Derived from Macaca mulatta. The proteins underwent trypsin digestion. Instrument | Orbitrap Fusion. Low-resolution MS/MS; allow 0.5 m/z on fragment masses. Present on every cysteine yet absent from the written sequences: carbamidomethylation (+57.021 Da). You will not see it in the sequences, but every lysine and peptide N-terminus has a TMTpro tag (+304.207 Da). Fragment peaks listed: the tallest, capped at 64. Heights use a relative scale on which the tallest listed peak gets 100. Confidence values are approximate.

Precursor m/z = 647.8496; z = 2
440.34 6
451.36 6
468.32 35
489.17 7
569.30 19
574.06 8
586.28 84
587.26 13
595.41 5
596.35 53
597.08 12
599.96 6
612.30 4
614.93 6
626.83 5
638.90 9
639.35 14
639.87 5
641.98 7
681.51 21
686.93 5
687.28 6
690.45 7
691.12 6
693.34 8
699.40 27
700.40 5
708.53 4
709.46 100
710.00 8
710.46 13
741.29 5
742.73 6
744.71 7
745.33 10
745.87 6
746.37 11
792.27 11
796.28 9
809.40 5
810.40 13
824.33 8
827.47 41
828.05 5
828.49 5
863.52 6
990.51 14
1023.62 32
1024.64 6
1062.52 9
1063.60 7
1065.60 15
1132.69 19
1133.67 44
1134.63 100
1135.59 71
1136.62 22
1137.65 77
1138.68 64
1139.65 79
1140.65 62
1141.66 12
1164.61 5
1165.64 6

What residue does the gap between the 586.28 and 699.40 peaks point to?
The gap is 113.12, which matches leucine or isoleucine (L/I), residue mass 113.08.

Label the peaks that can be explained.
m/z 709.46: b_3
m/z 586.28: y_5
m/z 596.35: b_2
m/z 827.47: y_7
m/z 468.32: b_1
m/z 1023.62: b_6
m/z 699.40: y_6
m/z 681.51: a_3
m/z 569.30: y_5-NH3
m/z 587.26: y_5 iso1
m/z 810.40: y_7-NH3
m/z 638.90: precursor-H2O++
m/z 489.17: y_4
m/z 440.34: a_1
m/z 863.52: b_5
m/z 1024.64: b_6 iso1
m/z 700.40: y_6 iso1
m/z 809.40: y_7-H2O

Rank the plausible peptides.
YQLPGCPR
Match confidence: very high, 99%

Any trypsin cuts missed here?
None present.

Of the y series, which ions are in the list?
y4, y5, y6 and y7.

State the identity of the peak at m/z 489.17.
m/z 489.17: y_4, the last 4 residues (GCPR), charge 1+.

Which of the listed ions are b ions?
b1, b2, b3, b5 and b6.